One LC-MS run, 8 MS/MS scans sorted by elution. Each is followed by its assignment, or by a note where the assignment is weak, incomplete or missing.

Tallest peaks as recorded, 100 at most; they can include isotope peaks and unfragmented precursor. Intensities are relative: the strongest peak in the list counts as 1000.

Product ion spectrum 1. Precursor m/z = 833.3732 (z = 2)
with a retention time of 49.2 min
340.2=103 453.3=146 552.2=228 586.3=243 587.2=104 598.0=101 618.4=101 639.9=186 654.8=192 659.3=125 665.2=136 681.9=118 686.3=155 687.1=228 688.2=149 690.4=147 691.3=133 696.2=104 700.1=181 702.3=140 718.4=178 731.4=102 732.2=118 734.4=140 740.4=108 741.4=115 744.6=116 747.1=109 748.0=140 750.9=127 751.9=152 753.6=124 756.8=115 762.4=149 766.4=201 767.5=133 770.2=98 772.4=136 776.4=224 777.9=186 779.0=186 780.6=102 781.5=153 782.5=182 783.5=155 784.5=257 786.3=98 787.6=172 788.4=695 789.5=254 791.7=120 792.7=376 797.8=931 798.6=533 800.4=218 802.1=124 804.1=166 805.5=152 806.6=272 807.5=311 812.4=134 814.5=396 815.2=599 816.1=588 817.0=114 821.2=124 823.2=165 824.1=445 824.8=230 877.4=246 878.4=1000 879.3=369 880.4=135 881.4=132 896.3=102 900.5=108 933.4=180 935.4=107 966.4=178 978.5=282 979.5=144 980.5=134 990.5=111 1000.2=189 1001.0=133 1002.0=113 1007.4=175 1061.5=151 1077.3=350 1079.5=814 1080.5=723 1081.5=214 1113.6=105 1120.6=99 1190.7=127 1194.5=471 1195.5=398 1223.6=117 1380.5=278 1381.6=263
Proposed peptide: NGLSVDPSETLGC[Carbamidomethyl]C[Carbamidomethyl]R via the M+1 peak 99%
Modifications: carbamidomethylation on C13 and carbamidomethylation on C14 | Chemical formula: C65H109N21O26S2
Annotated peaks:
453.3: b5-18
552.2: y4
586.3: b6
587.2: b6 isotope
598.0: y10^2+
665.2: y5
766.4: y6
824.1: parent-18^2+
1079.5: y9
1113.6: b11
1194.5: y10
1195.5: y10 isotope
1380.5: y12
1381.6: y12 isotope

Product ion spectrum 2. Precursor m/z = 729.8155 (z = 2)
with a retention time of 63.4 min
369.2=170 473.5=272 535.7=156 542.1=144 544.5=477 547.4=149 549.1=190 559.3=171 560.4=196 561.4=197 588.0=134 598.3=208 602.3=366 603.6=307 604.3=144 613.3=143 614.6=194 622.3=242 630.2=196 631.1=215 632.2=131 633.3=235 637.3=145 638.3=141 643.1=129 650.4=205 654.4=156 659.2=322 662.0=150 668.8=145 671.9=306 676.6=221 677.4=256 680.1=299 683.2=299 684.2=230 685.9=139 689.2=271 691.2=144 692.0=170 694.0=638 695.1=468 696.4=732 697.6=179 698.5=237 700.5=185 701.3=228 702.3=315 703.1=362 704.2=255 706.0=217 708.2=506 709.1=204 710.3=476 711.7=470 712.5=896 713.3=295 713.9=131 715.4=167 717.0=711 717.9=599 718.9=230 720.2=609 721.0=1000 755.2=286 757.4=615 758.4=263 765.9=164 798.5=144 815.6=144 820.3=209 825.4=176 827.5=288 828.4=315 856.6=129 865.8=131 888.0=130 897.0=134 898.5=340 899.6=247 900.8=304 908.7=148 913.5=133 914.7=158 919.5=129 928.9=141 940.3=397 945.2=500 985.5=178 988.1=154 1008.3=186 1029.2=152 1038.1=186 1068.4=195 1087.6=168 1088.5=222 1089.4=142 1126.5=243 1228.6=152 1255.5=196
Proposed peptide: TTEWDEFEWSK via the M+1 peak 75%; another sequence or form 25%
Annotated peaks:
549.1: y4
633.3: b5
696.4: y5
697.6: y5 isotope
720.2: parent-18^2+
825.4: y6
940.3: y7
1126.5: y8
1255.5: y9

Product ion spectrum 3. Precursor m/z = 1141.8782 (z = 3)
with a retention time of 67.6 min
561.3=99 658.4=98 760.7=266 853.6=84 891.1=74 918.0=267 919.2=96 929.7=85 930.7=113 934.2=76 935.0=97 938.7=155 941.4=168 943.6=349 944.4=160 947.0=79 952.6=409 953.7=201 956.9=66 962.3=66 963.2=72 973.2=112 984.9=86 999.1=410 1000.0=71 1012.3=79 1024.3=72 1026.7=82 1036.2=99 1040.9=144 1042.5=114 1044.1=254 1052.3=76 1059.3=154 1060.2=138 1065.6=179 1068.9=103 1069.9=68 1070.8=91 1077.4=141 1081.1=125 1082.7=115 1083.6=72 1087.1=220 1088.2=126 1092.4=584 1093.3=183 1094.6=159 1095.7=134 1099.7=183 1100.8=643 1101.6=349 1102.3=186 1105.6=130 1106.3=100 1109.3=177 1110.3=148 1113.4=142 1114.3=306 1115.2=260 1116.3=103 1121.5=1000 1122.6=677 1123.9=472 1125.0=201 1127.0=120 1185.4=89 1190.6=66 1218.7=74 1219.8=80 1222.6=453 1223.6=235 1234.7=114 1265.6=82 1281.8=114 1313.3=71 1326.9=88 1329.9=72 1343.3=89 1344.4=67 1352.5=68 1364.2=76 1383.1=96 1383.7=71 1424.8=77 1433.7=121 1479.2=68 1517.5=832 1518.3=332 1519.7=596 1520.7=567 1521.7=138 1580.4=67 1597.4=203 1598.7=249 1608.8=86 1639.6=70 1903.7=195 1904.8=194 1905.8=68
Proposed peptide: TQC[Carbamidomethyl]PATSDFELSHSQTLPSITPPGSYTIQMK via the M+1 peak 80%; TQC[Carbamidomethyl]PATSDFELSHSQ[Deamidated]TLPSITPPGSYTIQMK 5%; another sequence or form 15%
Either deamidation, or the instrument picked a heavier isotope.
Annotated peaks, assuming the first:
561.3: y10^2+
943.6: b17-18^2+
952.6: b17^2+
1024.3: y9
1087.1: y20^2+
1100.8: b20^2+
1121.5: y10
1122.6: y10 isotope
1222.6: y11
1223.6: y11 isotope
1281.8: y23^2+
1383.1: y25^2+
1517.5: y28^2+
1519.7: y14
1520.7: y14 isotope
1597.4: y29^2+
1903.7: b17
1904.8: b17 isotope

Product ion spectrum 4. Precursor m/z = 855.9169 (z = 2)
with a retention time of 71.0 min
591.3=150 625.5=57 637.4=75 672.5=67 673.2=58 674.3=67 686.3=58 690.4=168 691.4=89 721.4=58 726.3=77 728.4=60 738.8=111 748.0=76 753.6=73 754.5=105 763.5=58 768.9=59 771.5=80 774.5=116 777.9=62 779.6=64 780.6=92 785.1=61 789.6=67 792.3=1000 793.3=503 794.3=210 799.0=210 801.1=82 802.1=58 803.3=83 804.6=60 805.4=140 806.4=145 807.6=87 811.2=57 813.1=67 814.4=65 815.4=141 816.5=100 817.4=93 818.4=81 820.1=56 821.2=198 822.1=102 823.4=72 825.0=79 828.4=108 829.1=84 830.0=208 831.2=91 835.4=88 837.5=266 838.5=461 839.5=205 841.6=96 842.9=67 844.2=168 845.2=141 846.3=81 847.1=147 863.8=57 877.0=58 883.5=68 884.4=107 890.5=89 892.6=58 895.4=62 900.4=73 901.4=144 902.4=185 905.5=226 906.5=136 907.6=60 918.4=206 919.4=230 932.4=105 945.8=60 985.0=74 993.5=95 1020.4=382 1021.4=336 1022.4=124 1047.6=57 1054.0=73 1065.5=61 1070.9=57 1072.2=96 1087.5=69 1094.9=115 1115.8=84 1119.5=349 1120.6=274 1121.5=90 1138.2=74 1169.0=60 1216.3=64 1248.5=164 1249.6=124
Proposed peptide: FSNLEVDLPAM[Oxidation]MAQK via the M+1 peak 50%; FSNLEVDLPAMM[Oxidation]AQK via the M+1 peak 35%
The site of the modification is ambiguous.
Annotated peaks, assuming the first:
591.3: b5
673.2: b6-17
690.4: b6
691.4: b6 isotope
792.3: y7
793.3: y7 isotope
805.4: b7
900.4: b8-18
901.4: b8-17
905.5: y8
906.5: y8 isotope
918.4: b8
1020.4: y9
1119.5: y10
1120.6: y10 isotope
1248.5: y11
1249.6: y11 isotope

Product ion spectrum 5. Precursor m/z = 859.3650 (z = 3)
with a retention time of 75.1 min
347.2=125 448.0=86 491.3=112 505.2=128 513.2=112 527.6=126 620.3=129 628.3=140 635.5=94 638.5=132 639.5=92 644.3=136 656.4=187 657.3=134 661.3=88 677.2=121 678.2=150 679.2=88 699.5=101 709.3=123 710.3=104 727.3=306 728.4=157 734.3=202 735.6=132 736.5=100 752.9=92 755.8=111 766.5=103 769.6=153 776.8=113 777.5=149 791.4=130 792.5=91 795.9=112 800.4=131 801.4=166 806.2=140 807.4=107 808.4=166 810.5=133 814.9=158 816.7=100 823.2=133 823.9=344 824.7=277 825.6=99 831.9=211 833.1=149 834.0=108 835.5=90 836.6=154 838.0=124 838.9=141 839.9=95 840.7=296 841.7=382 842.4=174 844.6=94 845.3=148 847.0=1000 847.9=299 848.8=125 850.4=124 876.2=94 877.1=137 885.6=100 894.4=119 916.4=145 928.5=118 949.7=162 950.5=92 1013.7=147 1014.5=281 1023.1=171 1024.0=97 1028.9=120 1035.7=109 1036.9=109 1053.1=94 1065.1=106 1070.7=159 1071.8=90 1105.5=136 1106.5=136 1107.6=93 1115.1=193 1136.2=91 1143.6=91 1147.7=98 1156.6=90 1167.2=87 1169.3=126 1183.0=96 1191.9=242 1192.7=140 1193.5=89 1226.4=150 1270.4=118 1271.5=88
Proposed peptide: EC[Carbamidomethyl]GALFQGLESLTDC[Carbamidomethyl]C[Carbamidomethyl]GGDGTTAR via the M+1 peak 95%
Modifications: carbamidomethylation on C2, carbamidomethylation on C15 and carbamidomethylation on C16 | Chemical formula: C102H163N31O41S3
Annotated peaks:
347.2: y3 or b3
505.2: y5
513.2: b5-18
620.3: y6
677.2: y7
678.2: b6
734.3: y8
800.4: y15^2+
841.7: b15^2+
885.6: y17^2+
894.4: y9
949.7: y18^2+ or b17^2+
1023.1: y19^2+
1105.5: b10
1115.1: y21^2+ or b21^2+
1143.6: y22^2+
1169.3: y11
1270.4: y12
1271.5: y12 isotope

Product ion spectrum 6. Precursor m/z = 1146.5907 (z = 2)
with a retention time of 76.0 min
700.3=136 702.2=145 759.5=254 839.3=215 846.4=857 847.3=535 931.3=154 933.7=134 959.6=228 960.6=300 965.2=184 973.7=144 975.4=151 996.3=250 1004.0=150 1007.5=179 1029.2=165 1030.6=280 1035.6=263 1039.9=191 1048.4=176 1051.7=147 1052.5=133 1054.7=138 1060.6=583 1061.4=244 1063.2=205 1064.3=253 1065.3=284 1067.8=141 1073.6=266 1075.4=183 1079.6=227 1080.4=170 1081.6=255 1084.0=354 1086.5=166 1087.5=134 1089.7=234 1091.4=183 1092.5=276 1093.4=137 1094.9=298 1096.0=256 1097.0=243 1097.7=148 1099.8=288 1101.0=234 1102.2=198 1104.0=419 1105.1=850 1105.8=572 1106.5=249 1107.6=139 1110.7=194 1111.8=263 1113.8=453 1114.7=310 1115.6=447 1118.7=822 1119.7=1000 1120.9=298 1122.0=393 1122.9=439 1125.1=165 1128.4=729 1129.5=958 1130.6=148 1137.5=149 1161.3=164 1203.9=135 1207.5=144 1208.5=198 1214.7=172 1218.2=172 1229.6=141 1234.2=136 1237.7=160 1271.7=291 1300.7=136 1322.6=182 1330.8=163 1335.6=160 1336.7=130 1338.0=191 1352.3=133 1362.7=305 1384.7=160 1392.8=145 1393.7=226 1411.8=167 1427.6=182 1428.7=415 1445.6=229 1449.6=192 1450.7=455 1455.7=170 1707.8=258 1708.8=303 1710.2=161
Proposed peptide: VTVANVEEGGQFTISGAEEILK via the M+1 peak 90%
Modifications: none | Chemical formula: C100H163N25O36
Annotated peaks:
702.2: y6
759.5: y7
846.4: y8
847.3: y8 isotope
959.6: y9
1060.6: y10
1207.5: y11
1214.7: b12-17
1335.6: y12
1336.7: y12 isotope
1392.8: y13
1427.6: b14-18
1445.6: b14
1449.6: y14
1707.8: y16
1708.8: y16 isotope

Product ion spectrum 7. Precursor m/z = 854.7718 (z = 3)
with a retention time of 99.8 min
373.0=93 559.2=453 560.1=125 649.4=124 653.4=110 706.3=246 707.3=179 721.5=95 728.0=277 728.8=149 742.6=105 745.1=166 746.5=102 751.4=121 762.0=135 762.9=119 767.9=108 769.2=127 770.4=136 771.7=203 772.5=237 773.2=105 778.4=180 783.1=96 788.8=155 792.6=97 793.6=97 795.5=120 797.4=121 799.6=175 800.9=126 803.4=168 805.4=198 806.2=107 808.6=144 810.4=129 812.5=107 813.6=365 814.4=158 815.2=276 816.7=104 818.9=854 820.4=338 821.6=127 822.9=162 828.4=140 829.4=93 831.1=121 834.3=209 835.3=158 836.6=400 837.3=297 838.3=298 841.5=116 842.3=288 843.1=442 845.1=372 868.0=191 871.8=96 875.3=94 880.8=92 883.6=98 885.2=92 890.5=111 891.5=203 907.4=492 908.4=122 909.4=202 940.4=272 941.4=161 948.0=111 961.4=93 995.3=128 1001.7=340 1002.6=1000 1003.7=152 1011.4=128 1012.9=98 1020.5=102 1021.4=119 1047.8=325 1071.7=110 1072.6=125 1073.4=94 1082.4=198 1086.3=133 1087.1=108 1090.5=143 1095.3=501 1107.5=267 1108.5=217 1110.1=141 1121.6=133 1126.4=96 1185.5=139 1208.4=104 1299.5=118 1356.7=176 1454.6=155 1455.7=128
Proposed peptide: MLQPELMNDILGVSLSNFPDLSK via the M+1 peak 95%
Modifications: none | Chemical formula: C113H185N27O36S2
Annotated peaks:
559.2: y5
560.1: y5 isotope
706.3: y6
728.0: b13^2+
803.4: y15^2+ or y7-17
818.9: b15-18^2+
820.4: y7
907.4: y8
908.4: y8 isotope
1001.7: b18^2+
1020.5: y9
1090.5: y10-17
1095.3: y20^2+
1107.5: y10
1108.5: y10 isotope
1185.5: b10
1454.6: b13
1455.7: b13 isotope

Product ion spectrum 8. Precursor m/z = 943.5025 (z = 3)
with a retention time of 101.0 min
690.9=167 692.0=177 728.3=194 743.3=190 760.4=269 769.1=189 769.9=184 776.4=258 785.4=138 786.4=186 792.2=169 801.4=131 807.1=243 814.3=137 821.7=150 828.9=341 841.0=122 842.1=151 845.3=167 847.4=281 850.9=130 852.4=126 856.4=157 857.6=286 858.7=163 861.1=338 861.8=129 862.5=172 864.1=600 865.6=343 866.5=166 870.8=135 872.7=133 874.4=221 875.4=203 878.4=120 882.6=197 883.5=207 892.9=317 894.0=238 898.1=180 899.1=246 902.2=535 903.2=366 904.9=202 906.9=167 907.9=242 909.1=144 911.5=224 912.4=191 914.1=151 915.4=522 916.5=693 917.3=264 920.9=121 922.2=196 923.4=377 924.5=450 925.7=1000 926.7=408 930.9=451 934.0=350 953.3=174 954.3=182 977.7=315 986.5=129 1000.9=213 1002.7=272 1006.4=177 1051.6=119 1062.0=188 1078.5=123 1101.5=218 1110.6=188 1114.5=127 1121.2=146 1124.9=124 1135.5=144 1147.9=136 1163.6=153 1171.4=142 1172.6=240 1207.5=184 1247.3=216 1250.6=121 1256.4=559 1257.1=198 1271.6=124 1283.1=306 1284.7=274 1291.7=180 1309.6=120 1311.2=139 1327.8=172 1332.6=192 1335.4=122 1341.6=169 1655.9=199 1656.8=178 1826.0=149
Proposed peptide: VTTIESEILQLEDAIAVQSNENLGLK via the M+1 peak 75%; another sequence or form 25%
Annotated peaks:
760.4: b7
828.9: b15^2+
857.6: y16^2+
864.1: b16^2+
874.4: y8
977.7: b18^2+
986.5: b9
1002.7: y9
1101.5: y10
1114.5: b10
1172.6: y11
1256.4: b23^2+
1284.7: b24^2+
1655.9: b15
1656.8: b15 isotope
1826.0: b17

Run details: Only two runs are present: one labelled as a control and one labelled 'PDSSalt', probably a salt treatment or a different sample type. Protein digestion was performed with trypsin. Fragmentation | CID. Expect fragment mass errors of up to 0.5 m/z.